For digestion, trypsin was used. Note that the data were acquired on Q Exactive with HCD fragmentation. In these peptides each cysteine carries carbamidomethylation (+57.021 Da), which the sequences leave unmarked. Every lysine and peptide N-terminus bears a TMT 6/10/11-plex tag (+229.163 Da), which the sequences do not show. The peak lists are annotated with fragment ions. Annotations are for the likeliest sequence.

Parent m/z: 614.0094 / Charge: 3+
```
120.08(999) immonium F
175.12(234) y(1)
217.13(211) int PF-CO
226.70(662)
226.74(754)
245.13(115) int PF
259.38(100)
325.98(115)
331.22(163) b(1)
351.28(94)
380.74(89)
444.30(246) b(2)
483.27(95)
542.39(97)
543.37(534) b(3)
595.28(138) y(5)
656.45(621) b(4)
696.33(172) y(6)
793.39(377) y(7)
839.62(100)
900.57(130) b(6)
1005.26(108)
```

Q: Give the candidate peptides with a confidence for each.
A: TLVLPFFPTGSFER [very strong, 99%]

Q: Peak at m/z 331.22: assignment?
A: The peak at m/z 331.22 is the ion b(1), which here means the first residue (T), charge 1+.

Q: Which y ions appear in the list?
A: y1, y5, y6 and y7.

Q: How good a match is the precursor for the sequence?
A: We calculate m/z 614.0117, so the error is -3.8 ppm.

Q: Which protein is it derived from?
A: Ribose-phosphate pyrophosphokinase 4 (PRS4, Q680A5), residues 111 to 124.